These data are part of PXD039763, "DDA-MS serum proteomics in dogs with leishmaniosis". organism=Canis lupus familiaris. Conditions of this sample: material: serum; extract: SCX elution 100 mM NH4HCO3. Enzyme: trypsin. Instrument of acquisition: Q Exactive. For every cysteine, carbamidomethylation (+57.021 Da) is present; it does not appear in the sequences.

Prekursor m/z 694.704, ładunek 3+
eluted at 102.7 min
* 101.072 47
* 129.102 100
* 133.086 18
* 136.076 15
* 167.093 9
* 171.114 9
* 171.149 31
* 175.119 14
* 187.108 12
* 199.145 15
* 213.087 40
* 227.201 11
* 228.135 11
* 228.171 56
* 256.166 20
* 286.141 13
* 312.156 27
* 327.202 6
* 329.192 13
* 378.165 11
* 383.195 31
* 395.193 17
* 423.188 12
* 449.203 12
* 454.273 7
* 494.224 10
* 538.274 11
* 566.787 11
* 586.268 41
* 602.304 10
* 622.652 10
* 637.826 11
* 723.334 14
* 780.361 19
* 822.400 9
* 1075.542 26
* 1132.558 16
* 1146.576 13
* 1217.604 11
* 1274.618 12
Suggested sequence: unassigned